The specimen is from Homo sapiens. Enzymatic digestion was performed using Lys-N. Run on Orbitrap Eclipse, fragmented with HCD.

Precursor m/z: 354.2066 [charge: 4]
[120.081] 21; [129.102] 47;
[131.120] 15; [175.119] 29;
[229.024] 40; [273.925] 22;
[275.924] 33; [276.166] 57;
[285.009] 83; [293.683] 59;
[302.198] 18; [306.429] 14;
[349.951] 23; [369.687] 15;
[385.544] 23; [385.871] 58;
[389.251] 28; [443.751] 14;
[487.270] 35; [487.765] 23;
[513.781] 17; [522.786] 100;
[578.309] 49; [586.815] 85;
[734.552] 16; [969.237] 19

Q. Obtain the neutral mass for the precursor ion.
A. The expression (m/z − 1.00728) × 4 evaluates to 1412.797 Da.

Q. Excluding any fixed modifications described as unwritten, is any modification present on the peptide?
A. None.

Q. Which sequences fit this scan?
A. KIQASFRGHITR - 99%

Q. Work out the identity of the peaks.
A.
120.081  imm. F
175.119  y1
276.166  y2
349.951  precursor-NH3^4
389.251  y3
443.751  y7^2
487.270  y8^2
513.781  y9-H2O^2
522.786  y9^2
578.309  y10-NH3^2
586.815  y10^2

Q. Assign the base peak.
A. Assignment for m/z 522.786: y9^2, i.e. the last 9 residues (ASFRGHITR), charge 2+.

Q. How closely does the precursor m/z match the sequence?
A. The deviation from the calculated m/z of 354.2073 is -2.0 ppm.